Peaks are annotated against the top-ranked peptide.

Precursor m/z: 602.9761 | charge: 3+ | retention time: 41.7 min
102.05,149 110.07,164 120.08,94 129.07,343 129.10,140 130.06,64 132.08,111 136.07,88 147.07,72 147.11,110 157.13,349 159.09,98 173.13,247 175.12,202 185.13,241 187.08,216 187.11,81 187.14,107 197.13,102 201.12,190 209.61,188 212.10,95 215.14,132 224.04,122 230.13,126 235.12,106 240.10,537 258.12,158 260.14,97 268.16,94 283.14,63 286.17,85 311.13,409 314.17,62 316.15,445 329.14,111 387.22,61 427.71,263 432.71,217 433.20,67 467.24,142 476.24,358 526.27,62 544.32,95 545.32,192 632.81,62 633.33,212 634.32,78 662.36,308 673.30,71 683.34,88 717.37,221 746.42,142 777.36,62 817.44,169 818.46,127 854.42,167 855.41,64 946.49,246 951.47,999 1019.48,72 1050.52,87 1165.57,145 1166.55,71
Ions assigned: a(1) at 102.05 | immonium H at 110.07 | immonium W at 159.09 | y(1) at 175.12 | b(2)-H2O at 240.10 | internal-AIT-H2O at 268.16 | internal-AIT at 286.17 | b(3)-H2O at 311.13 | internal-TVD at 316.15 | b(3) at 329.14 | y(7)^2 at 427.71 | y(8)-H2O^2 at 467.24 | y(8)^2 at 476.24 | y(4) at 545.32 | y(6) at 717.37 | y(7) at 854.42 | y(8) at 951.47 | y(10) at 1165.57
Match: EQAITVDVPHGDAWLR [very high, 99%]
Elemental formula: C80H123N23O25 | Error: +0.2 ppm | Share of listed intensity explained: 44% | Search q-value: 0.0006

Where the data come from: Peptides were generated by digestion with trypsin. The instrument used was Q Exactive HF.